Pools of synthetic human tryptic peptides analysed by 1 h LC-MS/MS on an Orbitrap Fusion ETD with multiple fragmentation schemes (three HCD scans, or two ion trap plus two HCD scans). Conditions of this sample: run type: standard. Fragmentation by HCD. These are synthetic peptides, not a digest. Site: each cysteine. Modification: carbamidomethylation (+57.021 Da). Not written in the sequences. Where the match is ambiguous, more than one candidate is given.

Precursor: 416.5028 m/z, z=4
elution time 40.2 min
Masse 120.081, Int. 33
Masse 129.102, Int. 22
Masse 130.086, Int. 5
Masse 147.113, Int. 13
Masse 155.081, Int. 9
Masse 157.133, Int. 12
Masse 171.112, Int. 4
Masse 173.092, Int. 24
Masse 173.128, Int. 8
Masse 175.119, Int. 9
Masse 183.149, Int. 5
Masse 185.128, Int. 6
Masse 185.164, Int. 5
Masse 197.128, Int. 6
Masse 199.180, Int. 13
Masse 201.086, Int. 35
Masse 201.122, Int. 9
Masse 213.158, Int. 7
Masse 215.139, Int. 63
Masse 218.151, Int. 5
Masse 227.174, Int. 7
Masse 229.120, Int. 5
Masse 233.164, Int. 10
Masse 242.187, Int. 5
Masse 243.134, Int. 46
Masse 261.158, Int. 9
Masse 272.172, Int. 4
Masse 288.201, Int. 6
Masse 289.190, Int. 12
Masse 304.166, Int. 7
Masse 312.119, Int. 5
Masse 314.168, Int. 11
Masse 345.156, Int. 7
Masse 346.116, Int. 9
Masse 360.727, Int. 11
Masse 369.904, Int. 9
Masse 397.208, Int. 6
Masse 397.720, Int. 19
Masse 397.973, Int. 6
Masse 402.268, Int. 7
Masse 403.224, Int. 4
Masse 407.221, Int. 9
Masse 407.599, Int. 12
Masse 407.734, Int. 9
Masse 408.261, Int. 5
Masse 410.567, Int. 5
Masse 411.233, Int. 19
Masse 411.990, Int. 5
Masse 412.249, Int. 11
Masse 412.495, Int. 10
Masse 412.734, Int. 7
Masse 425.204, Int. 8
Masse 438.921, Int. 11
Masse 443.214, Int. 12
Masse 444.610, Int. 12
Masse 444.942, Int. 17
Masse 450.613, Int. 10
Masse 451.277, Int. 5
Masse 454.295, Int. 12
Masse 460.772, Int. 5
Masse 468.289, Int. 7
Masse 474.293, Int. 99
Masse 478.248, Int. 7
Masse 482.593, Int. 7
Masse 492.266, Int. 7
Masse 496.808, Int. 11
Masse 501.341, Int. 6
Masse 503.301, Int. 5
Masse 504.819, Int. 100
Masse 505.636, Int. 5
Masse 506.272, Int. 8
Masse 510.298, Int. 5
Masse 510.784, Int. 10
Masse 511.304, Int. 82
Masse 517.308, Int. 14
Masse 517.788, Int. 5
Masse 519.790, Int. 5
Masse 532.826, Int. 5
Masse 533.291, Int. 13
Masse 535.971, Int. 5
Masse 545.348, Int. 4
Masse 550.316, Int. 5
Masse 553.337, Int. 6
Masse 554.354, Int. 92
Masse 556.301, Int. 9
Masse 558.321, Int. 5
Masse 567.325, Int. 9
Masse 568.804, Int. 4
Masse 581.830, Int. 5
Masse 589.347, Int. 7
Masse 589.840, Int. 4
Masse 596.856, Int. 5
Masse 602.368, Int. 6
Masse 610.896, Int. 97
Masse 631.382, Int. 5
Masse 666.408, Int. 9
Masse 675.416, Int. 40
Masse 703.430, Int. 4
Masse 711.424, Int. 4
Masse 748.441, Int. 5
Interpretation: LEAEIVTLRHVLAAK (high, 99%)
Formula: C75H131N21O21; Calculated mass: 1661.9828 Da; Precursor error: -0.4 ppm; Share of listed intensity explained: 59%; Order not fixed by the main ion series: L8-H10
Annotation:
504.82	y9^2+
474.29	y13^3+
610.90	y11^2+
554.35	y10^2+
215.14	a2
243.13	b2
675.42	y12^2+
201.09	int(EA)
173.09	int(EA-CO)
129.10	y1-H2O
517.31	y14^3+
147.11	y1
407.60	y11^3+
443.21	b4
157.13	int(LA-CO)
454.30	y8^2+
289.19	y3
314.17	b3
412.25	precursor-NH3^4+
450.61	y12^3+
201.12	y2-NH3
369.90	y10^3+
666.41	y12-H2O^2+
556.30	b5
425.20	b4-H2O
213.16	int(IV)
402.27	y4
185.13	int(LA)
501.34	y5
581.83	b10^2+
185.16	int(IV-CO)
130.09	y1-NH3
218.15	y2
545.35	y10-H2O^2+